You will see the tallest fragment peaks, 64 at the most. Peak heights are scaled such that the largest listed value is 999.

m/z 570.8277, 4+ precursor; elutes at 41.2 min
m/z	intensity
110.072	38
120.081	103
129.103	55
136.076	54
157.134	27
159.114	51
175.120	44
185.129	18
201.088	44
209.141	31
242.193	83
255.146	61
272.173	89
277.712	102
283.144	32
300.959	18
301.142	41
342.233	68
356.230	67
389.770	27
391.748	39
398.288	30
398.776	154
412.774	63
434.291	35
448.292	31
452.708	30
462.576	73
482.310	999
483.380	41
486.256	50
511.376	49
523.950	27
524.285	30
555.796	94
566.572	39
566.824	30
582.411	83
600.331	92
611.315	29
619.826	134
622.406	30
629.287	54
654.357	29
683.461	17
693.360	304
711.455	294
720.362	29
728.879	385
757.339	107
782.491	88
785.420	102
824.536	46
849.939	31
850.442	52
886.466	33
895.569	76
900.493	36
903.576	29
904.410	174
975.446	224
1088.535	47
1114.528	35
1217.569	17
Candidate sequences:
* RKLIAEIAFQYRHGDPIPR, probability 99%
Modified residues: none | Chemical formula: C104H166N32O26 | Theoretical neutral mass: 2279.2651 Da | Error: +7.3 ppm | Share of listed intensity explained: 70% | Bonds covered: 12 of 18 | Protein: Tyrosine 3-monooxygenase (TH, P07101) | Taxon: Homo sapiens | Stretches of unproven order: R1-L3, Y11-H13, G14-D15, P16-I17
Matched peaks: 482.310 = y4, 728.879 = y12++, 693.360 = y11++, 711.455 = b6, 619.826 = y10++, 120.081 = immonium F, 785.420 = y13++, 555.796 = y9++, 600.331 = b15+++, 272.173 = y2, 582.411 = b5, 895.569 = b8, 462.576 = y11+++, 356.230 = b6++, 412.774 = b7++, 255.146 = y2-NH3, 136.076 = immonium Y, 850.442 = y14++ isotope, 486.256 = y12+++, 511.376 = b4, 824.536 = b7, 175.120 = y1, 201.088 = internal AE, 483.380 = a4, 566.572 = precursor-NH3++++, 110.072 = immonium H, 849.939 = y14++, 448.292 = b8++, 566.824 = precursor-NH3++++ isotope, 524.285 = y13+++ isotope, 398.288 = b3, 720.362 = y12-NH3++, 611.315 = y10-NH3++, 654.357 = y6, 523.950 = y13+++, 157.134 = internal IA-CO, 185.129 = internal IA, 683.461 = a6

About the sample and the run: Material from Homo sapiens was analysed. The sample was digested using trypsin. The technique used to fragment the peptides was HCD.